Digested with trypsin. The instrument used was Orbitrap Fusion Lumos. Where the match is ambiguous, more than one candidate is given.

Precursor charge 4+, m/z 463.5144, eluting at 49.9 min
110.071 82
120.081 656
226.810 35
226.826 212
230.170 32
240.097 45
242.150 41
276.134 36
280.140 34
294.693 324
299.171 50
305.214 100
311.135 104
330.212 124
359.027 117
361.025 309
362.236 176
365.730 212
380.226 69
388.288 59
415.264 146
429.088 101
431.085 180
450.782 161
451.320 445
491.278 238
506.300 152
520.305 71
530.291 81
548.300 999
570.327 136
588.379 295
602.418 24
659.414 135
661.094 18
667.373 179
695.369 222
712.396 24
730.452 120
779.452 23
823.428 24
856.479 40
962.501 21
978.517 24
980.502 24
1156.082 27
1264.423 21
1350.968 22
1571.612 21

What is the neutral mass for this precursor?
Result 1850.028 Da; calc: (m/z − 1.00728) × 4.

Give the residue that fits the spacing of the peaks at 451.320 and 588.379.
The peaks are 137.059 apart, matching histidine (H) with residue mass 137.059.

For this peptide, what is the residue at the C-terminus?
K = lysine.

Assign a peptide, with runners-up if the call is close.
[TMTpro]-GEGFQQAVAAHK[TMTpro] - 0.99

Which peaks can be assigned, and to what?
110.071 = imm(H), 120.081 = imm(F), 242.150 = int(AVA), 276.134 = int(FQ), 280.140 = int(AAH), 294.693 = y2(2+), 299.171 = int(QAV), 305.214 = intact tag, 330.212 = y3(2+), 362.236 = b1, 365.730 = y4(2+), 415.264 = y5(2+), 450.782 = y6(2+), 451.320 = y1, 491.278 = b2, 506.300 = y7-17(2+), 520.305 = a3, 530.291 = b3-18, 548.300 = b3, 570.327 = y8-17(2+), 588.379 = y2, 659.414 = y3, 667.373 = a4, 695.369 = b4, 730.452 = y4, 823.428 = b5

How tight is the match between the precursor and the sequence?
A theoretical m/z of 463.5147 puts the error at -0.6 ppm.

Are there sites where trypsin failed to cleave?
None present.